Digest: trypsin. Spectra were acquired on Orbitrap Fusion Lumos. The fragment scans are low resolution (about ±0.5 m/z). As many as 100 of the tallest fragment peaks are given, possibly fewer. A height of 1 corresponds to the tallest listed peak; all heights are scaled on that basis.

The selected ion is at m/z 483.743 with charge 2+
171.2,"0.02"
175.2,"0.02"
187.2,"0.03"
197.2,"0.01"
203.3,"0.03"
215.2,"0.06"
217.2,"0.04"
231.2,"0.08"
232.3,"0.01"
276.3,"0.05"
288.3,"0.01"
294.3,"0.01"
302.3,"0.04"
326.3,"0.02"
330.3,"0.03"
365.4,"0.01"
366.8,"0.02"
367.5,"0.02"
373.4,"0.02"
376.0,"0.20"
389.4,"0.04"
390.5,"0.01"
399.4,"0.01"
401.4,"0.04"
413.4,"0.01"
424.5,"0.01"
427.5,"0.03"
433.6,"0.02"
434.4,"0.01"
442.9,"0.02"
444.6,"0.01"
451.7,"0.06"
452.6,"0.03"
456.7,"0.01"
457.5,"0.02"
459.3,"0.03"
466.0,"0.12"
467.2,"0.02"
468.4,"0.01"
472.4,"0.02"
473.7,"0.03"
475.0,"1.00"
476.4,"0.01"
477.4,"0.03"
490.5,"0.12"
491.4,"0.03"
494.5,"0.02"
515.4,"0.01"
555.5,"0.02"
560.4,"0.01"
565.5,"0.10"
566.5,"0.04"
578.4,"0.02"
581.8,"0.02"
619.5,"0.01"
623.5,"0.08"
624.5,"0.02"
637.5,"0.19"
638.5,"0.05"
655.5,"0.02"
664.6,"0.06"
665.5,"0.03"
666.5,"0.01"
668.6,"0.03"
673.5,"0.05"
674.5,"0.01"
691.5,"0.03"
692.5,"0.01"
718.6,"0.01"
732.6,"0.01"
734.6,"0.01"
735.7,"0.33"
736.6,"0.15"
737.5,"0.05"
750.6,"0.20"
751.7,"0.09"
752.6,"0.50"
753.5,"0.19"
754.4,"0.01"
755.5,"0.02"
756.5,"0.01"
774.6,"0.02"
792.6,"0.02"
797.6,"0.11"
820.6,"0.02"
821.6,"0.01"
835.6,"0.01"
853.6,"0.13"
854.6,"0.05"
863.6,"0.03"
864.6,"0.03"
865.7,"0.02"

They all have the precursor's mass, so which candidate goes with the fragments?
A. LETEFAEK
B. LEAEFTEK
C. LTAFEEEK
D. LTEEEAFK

D, that is, LTEEEAFK.

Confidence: 0.99
What each peak is:
m/z 623.5: y5
m/z 752.6: y6 +E
m/z 853.6: y7 +T
m/z 427.5: y7^2+
m/z 673.5: b6
m/z 276.3: y2-H2O
m/z 477.4: y4-NH3
m/z 187.2: a2
m/z 475.0: prec-H2O^2+
m/z 624.5: y5 isotope
m/z 674.5: b6 isotope
m/z 753.5: y6 isotope
m/z 854.6: y7 isotope